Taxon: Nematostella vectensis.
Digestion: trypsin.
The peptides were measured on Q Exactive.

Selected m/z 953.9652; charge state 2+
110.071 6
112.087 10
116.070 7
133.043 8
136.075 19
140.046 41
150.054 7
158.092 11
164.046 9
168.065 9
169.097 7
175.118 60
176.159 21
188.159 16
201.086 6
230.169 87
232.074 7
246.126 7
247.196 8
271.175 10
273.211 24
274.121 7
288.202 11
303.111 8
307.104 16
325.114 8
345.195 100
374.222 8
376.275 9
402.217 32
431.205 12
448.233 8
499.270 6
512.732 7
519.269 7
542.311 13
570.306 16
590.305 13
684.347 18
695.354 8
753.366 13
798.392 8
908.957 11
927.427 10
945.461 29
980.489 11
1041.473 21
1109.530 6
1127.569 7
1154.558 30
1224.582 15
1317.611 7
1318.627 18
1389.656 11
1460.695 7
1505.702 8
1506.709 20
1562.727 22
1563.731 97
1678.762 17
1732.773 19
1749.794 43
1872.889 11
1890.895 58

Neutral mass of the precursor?
1905.916 Da, the result of (m/z minus 1.00728) times 2.

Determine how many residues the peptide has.
It has 15 residues.

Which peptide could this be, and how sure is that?
(+229.16)-DGPANNENLYAAC(+57.02)LR, probability 0.99

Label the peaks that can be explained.
175.118 [y1], 288.202 [y2], 448.233 [y3], 519.269 [y4], 590.305 [y5], 753.366 [y6], 980.489 [y8], 1109.530 [y9], 1505.702 [y13], 1562.727 [y14], 345.195 [b1], 402.217 [b2], 499.270 [b3], 570.306 [b4], 684.347 [b5], 798.392 [b6], 927.427 [b7], 1041.473 [b8], 1154.558 [b9], 1317.611 [b10], 158.092 [y1-NH3], 271.175 [y2-NH3], 431.205 [y3-NH3], 374.222 [a2], 542.311 [a4], 945.461 [precursor-NH3++], 169.097 [int. PA], 232.074 [int. AC(+57.02)], 246.126 [int. C(+57.02)L-CO], 274.121 [int. C(+57.02)L], 303.111 [int. AAC(+57.02)], 112.087 [immonium R-NH3], 133.043 [immonium C(cam)], 136.075 [immonium Y], 230.169 [cleaved tag]

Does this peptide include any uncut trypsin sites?
No, none.

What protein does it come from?
Uncharacterized protein (NEMVEDRAFT_v1g223329, A7T7D5), residues 357 to 371.

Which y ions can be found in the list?
y1, y2, y3, y4, y5, y6, y8, y9, y13 and y14.

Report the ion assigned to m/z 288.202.
m/z 288.202 is identified as y2, representing the last 2 residues (LR), charge 1+.